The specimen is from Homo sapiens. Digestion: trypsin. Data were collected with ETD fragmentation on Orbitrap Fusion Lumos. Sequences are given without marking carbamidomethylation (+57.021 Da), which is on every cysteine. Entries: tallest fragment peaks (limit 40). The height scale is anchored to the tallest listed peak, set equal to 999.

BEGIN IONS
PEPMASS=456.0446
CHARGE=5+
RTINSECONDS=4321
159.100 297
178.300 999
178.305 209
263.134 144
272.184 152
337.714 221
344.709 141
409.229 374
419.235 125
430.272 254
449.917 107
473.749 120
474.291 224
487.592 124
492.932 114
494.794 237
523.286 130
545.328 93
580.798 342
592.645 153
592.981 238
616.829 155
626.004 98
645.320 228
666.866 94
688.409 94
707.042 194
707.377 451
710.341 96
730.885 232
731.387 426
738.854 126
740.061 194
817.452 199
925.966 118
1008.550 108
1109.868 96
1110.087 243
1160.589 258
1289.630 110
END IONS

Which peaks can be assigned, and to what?
159.100 = z1, 272.184 = z2, 337.714 = z5++, 430.272 = z7++, 494.794 = z8++, 616.829 = z10++, 730.885 = z12++, 487.592 = z12+++, 263.134 = c3, 419.235 = c4, 688.409 = c7, 344.709 = c7++, 817.452 = c8, 409.229 = c8++, 473.749 = c9++, 523.286 = c10++, 1160.589 = c11, 580.798 = c11++, 1289.630 = c12, 645.320 = c12++, 707.042 = c19+++, 707.377 = c19+++ iso1

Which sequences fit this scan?
TSGRVAVEEVDEEGKFVRLR - 0.99

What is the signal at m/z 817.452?
m/z: 817.452 | Ion: c8 | Description: the first 8 residues (TSGRVAVE), charge 1+

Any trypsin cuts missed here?
Missed cleavages: 3; C-terminal to R4, K15 and R18.

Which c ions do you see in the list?
c3, c4, c7, c8, c9, c10, c11, c12 and c19.